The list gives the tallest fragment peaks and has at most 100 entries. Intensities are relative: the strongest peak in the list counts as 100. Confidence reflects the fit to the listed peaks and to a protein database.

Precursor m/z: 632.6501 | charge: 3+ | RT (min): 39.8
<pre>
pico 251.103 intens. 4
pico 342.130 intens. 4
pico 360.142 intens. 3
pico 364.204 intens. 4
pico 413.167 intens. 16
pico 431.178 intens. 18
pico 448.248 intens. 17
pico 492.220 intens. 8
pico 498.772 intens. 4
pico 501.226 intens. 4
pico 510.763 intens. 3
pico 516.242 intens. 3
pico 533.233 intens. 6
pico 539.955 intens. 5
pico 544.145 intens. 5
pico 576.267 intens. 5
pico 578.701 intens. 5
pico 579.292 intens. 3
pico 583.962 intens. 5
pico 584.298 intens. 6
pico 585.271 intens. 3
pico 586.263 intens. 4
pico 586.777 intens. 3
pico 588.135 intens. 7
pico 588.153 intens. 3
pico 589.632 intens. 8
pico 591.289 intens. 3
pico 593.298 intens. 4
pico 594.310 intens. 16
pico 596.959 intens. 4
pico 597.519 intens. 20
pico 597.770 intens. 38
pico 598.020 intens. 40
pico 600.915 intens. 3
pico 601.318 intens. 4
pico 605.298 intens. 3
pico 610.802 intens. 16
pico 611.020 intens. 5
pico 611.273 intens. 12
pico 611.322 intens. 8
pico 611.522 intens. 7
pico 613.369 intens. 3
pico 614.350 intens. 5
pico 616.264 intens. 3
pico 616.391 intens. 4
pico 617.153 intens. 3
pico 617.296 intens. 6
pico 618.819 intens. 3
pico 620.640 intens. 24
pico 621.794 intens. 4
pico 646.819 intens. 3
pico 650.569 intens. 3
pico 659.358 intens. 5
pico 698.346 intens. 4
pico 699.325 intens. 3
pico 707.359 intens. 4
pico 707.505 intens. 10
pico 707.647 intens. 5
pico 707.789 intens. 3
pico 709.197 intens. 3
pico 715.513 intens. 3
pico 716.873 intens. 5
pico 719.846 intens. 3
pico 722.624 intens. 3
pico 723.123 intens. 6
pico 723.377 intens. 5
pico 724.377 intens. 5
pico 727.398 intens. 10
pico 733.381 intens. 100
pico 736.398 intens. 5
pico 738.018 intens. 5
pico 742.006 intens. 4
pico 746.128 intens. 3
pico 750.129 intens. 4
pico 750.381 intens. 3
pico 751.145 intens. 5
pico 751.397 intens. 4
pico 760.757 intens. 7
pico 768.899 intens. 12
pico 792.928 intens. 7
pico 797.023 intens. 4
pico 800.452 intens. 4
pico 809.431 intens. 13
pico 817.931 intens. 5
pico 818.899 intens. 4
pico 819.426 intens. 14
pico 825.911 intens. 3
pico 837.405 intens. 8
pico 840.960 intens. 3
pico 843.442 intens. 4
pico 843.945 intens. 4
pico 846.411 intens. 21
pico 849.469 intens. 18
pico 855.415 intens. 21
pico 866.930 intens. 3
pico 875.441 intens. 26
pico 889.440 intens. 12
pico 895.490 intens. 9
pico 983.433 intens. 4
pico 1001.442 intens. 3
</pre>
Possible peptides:
1. (ac)-SETAPAETATPAPVEKSPA, 0.90
Modifications: acetylation on the N-terminus; Formula: C81H130N20O32; Error: +6.6 ppm; Explained intensity: 33%; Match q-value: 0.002; Protein match: Histone H1.5 (H1-5, P16401); Measured neutral mass: 1894.928 Da; Order not shown by the fragments: P5-A9, P11-A12, P13-S17, P18-A19
Peaks accounted for:
733.381	y15++
846.411	b17-H2O++
855.415	b17++
431.178	b4
448.248	y9++
413.167	b4-H2O
819.426	y17++
768.899	y16++
727.398	y7
895.490	y9
589.632	y18+++
724.377	y15-H2O++
498.772	y10++
983.433	b10-H2O
364.204	y7++
342.130	b3-H2O
1001.442	b10
360.142	b3

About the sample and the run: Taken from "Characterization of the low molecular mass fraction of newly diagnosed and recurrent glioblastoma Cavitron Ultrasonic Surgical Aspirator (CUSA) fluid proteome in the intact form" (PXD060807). Sample source (organism): Homo sapiens. Experimental condition: material: CUSA fluid from 5-ALA positive periphery; clinical group: newly diagnosed glioblastoma; extract: <10 kDa filtrate, intact peptides (FASP); pooling: pooled across patients. Take into account that no protease digestion was applied to these peptides. Data were collected on LTQ Orbitrap Elite.